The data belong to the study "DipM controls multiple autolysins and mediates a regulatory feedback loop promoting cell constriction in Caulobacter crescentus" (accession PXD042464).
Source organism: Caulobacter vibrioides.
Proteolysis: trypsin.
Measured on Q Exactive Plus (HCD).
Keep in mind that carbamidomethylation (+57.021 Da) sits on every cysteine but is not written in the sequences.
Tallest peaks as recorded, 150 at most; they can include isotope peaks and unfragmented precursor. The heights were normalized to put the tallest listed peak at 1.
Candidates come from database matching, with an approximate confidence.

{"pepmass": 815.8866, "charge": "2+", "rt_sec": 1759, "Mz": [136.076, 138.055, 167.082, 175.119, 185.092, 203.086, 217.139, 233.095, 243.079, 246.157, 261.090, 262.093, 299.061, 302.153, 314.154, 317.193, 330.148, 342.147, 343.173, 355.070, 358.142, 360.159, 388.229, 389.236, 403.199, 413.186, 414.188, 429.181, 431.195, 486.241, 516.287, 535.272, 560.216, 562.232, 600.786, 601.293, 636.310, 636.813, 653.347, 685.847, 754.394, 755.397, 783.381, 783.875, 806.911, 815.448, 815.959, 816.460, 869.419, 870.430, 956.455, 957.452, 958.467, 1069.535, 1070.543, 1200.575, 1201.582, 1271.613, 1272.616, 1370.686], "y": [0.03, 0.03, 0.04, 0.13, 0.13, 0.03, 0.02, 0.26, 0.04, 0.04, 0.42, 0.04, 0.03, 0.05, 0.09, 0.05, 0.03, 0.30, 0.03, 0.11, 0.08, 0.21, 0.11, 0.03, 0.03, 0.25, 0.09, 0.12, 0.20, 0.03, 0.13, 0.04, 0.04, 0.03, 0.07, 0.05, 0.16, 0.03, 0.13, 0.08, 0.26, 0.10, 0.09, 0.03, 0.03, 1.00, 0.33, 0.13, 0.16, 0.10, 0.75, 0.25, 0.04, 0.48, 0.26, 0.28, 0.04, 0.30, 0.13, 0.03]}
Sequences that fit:
#1 EMVAMLSDTHQAAAR (99%)
Modifications: none
Calculated mass: 1629.7603 Da
Mass error: -1.0 ppm
Matched intensity: 71%
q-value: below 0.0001
Source protein: Soluble lytic murein transglycosylase SdpA (sdpA, A0A0H3C7P1)
Measured neutral mass: 1629.759 Da
Stretches of unproven order: E1-M2
Peak identities:
y(1): 175.119
y(2): 246.157
y(3): 317.193
y(4): 388.229
y(5): 516.287
y(6): 653.347
y(7): 754.394
y(8): 869.419
y(9): 956.455
y(10): 1069.535
y(10)²⁺: 535.272
y(11): 1200.575
y(11)²⁺: 600.786
y(12): 1271.613
y(12)²⁺: 636.310
y(13): 1370.686
y(13)²⁺: 685.847
b(2): 261.090
b(3): 360.159
b(4): 431.195
b(5): 562.232
b(2)-H2O: 243.079
b(3)-H2O: 342.147
b(4)-H2O: 413.186
a(2): 233.095
a(4): 403.199
internal AM: 203.086
internal MVA: 302.153
b(2) iso1: 262.093
y(4) iso1: 389.236
b(4)-H2O iso1: 414.188
y(12)²⁺ iso1: 636.813
y(7) iso1: 755.397
y(8) iso1: 870.430
y(9) iso1: 957.452
y(10) iso1: 1070.543
y(11) iso1: 1201.582
y(12) iso1: 1272.616